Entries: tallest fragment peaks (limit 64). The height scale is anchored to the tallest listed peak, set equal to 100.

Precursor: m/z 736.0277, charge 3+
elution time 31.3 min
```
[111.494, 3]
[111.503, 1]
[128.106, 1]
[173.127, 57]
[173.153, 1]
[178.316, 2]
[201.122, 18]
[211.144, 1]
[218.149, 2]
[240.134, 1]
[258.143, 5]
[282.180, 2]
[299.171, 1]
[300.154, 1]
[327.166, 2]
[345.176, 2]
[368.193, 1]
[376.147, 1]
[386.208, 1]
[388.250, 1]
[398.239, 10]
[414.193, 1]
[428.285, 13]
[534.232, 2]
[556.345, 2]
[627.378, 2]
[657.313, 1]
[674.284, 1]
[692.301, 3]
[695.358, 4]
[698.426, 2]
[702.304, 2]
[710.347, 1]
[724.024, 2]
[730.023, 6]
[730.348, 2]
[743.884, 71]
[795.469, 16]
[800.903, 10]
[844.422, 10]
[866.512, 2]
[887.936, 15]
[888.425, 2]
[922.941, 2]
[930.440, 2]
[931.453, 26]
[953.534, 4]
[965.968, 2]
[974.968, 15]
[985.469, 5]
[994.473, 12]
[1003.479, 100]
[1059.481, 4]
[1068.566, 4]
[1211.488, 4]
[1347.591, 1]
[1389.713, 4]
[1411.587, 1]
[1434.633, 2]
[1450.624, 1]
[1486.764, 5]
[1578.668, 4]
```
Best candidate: SLGSSSSNPPSHDSAPAAQPLAK
Match confidence: 99%
Mods: none; Chemical formula: C92H148N28O35; Monoisotopic mass: 2205.0662 Da; Matched intensity: 90%; Bonds covered: 16 of 22; Measured neutral mass: 2205.061 Da; Stretches of unproven order: S1-L2, P10-H12, P16-A17, P20-L21, A22-K23
Marked peaks:
```
[111.494, 3] "unknown"
[111.503, 1] "unknown"
[128.106, 1] "unknown"
[173.127, 57] "a2"
[173.153, 1] "unknown"
[178.316, 2] "unknown"
[201.122, 18] "b2"
[211.144, 1] "int. PL"
[218.149, 2] "y2"
[240.134, 1] "b3-H2O"
[258.143, 5] "b3"
[282.180, 2] "int. PLA"
[299.171, 1] "unknown"
[300.154, 1] "unknown"
[327.166, 2] "b4-H2O"
[345.176, 2] "b4"
[368.193, 1] "int. PAAQ"
[376.147, 1] "int. SSSN"
[386.208, 1] "unknown"
[388.250, 1] "unknown"
[398.239, 10] "y8²⁺"
[414.193, 1] "b5-H2O"
[428.285, 13] "y4"
[534.232, 2] "int. PPSHD"
[556.345, 2] "y5"
[627.378, 2] "y6"
[657.313, 1] "unknown"
[674.284, 1] "unknown"
[692.301, 3] "unknown"
[695.358, 4] "y14²⁺"
[698.426, 2] "unknown"
[702.304, 2] "b8-H2O"
[710.347, 1] "unknown"
[724.024, 2] "unknown"
[730.023, 6] "precursor-H2O³⁺"
[730.348, 2] "precursor-NH3³⁺"
[743.884, 71] "y15²⁺"
[795.469, 16] "y8"
[800.903, 10] "y16²⁺"
[844.422, 10] "y17²⁺"
[866.512, 2] "y9"
[887.936, 15] "y18²⁺"
[888.425, 2] "unknown"
[922.941, 2] "y19-NH3²⁺"
[930.440, 2] "unknown"
[931.453, 26] "y19²⁺"
[953.534, 4] "y10"
[965.968, 2] "y20-H2O²⁺"
[974.968, 15] "y20²⁺"
[985.469, 5] "unknown"
[994.473, 12] "y21-H2O²⁺"
[1003.479, 100] "y21²⁺"
[1059.481, 4] "unknown"
[1068.566, 4] "y11"
[1211.488, 4] "unknown"
[1347.591, 1] "unknown"
[1389.713, 4] "y14"
[1411.587, 1] "unknown"
[1434.633, 2] "unknown"
[1450.624, 1] "unknown"
[1486.764, 5] "y15"
[1578.668, 4] "unknown"
```

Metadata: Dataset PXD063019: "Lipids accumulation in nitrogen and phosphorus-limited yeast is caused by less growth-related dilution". Species in the dataset: Yarrowia lipolytica and Rhodotorula toruloides. Conditions of this sample: strain: IFO0880; material: cells; method: label-free data-dependent acquisition, Orbitrap Fusion Lumos. enzyme=trypsin. The experiment used HCD for fragmentation.